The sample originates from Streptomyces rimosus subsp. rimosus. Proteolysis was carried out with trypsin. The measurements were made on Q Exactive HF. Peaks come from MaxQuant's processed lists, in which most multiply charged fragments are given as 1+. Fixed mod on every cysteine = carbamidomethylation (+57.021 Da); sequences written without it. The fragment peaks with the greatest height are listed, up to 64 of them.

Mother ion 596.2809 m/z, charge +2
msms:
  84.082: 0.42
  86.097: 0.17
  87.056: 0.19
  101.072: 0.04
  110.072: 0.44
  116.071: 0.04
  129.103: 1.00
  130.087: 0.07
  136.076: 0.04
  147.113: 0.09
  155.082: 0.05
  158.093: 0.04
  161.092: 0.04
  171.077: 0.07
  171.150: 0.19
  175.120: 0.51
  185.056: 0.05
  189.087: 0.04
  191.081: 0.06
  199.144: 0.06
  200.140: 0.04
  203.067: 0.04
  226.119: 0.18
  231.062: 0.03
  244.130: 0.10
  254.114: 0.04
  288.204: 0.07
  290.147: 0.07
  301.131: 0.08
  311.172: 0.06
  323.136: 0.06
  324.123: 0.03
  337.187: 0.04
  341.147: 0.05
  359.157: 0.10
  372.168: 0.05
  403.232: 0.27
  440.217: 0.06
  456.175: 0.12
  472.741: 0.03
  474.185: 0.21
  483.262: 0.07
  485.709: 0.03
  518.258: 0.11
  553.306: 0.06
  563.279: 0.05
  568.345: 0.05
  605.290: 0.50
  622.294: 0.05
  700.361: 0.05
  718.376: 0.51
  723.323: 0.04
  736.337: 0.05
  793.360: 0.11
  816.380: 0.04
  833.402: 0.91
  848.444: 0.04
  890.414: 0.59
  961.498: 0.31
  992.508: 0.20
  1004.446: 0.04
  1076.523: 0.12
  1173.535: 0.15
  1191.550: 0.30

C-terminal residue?
Arginine, i.e. R.

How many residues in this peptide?
10 residues in total.

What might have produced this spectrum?
  DDKDLSDIDR: 99%

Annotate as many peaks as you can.
833.402	y7
718.376	y6
175.120	y1
605.290	y5
84.082	immonium K-NH3
961.498	y8
1191.550	p
403.232	y3
474.185	b4
86.097	immonium L/I
1076.523	y9
456.175	b4-H2O
518.258	y4
244.130	int(DK)
359.157	b3
290.147	y2
700.361	y6-H2O
341.147	b3-H2O
158.093	y1-NH3
816.380	y7-NH3
203.067	a2
472.741	y8-NH3++
231.062	b2

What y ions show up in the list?
y1, y2, y3, y4, y5, y6, y7, y8 and y9.

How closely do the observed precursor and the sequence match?
m/z calculated: 596.2780. Resulting error: +4.8 ppm.